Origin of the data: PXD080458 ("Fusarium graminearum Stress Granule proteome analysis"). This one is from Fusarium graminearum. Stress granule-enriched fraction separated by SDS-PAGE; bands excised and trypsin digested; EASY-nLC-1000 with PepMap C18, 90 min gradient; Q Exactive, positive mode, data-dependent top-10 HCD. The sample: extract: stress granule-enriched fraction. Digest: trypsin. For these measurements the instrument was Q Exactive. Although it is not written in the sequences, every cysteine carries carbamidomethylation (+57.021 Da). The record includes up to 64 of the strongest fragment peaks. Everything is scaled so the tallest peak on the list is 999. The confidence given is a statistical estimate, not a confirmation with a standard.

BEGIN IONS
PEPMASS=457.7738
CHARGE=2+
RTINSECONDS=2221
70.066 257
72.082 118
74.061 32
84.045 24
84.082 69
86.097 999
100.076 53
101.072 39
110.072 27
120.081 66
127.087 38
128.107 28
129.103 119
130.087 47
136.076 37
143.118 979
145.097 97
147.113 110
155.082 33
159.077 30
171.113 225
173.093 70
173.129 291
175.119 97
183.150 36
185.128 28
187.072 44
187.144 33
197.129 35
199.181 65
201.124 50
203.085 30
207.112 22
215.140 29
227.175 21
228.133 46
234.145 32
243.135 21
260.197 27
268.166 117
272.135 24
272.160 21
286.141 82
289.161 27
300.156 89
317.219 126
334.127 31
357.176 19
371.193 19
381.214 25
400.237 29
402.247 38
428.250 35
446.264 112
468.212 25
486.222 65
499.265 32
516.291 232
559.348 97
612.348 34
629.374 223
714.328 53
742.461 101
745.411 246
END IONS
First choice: ATLLNLNR
How sure: almost certain
Modified residues: none
Molecular formula: C39H71N13O12
Theoretical neutral mass: 913.5345 Da
Precursor error: -1.6 ppm
Intensity explained: 34%
Bonds covered: 6 of 7
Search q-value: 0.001
Source protein: Uncharacterized protein (FUG_LOCUS477522, A0A4E9EII6)
Taxon: Gibberella zeae
Measured neutral mass: 913.533 Da
Identified fragments: 74.061 immonium T; 86.097 immonium L/I; 145.097 a2; 155.082 b2-H2O; 173.093 b2; 175.119 y1; 268.166 b3-H2O; 272.135 y2-NH3; 289.161 y2; 402.247 y3; 499.265 y4-NH3; 516.291 y4; 612.348 y5-NH3; 629.374 y5; 742.461 y6
Another precursor seems to contribute: GLDAIEGIK (2+, m/z 458.26): 147.113 y1; 171.113 b2; 260.197 y2; 286.141 b3; 317.219 y3; 357.176 b4; 446.264 y4; 559.348 y5; 745.411 y7